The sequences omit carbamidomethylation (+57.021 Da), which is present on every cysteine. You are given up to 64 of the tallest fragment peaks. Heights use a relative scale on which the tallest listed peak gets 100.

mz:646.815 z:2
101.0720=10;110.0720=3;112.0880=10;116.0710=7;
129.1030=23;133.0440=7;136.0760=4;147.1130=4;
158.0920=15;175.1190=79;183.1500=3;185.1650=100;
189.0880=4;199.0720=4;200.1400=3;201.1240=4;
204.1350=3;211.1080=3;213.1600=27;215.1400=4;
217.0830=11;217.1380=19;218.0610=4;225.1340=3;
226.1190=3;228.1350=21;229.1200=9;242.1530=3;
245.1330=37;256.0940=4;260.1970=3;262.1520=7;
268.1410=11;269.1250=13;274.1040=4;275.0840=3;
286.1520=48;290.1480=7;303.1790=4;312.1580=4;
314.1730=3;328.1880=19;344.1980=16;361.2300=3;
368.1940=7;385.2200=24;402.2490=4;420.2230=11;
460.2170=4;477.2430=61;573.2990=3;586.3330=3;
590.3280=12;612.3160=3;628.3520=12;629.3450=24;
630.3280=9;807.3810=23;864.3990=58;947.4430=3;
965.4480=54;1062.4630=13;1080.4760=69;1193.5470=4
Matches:
* VLDTGCGIGGTSR [secure, 99%]
Modified residues: only the fixed ones
Elemental formula: C51H89N17O20S
Calculated mass: 1291.6190 Da
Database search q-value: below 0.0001
Source protein: Gamma-tocopherol methyltransferase (NCU04129, Q1K7M3)
Protein positions: 99-111
Species: Neurospora crassa
Residues whose order the peaks leave open: V1-L2, C6-G7, G10-T11
Explained peaks: 175.1190 -> y_1, 262.1520 -> y_2, 420.2230 -> y_4, 477.2430 -> y_5, 590.3280 -> y_6, 807.3810 -> y_8, 864.3990 -> y_9, 965.4480 -> y_10, 1080.4760 -> y_11, 213.1600 -> b_2, 328.1880 -> b_3, 158.0920 -> y_1-17, 460.2170 -> y_5-17, 573.2990 -> y_6-17, 629.3450 -> y_7-18, 630.3280 -> y_7-17, 947.4430 -> y_10-18, 1062.4630 -> y_11-18, 185.1650 -> a_2, 189.0880 -> int TS, 199.0720 -> int DT-18, 201.1240 -> int LD-28, 217.0830 -> int DT, 218.0610 -> int GC, 228.1350 -> int GIG, 229.1200 -> int LD, 256.0940 -> int DTG-18, 274.1040 -> int DTG, 275.0840 -> int GCG, 112.0880 -> R-17 immonium, 133.0440 -> C(cam) immonium

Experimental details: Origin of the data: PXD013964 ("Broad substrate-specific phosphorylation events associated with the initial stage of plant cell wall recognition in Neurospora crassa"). Sample: Neurospora crassa. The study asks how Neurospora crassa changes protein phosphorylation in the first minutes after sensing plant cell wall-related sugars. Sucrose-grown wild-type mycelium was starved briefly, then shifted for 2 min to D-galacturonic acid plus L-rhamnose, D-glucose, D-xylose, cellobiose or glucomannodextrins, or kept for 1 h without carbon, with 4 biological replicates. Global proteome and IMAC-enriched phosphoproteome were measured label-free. Sample details: strain: FGSC 2489; genotype: wild type; medium: Vogel's salts, pre-grown on 2% sucrose; treatment: D-xylose; dose: 2 mM; time: 2 minute. Protease: trypsin. The experiment used Q Exactive as its mass spectrometer.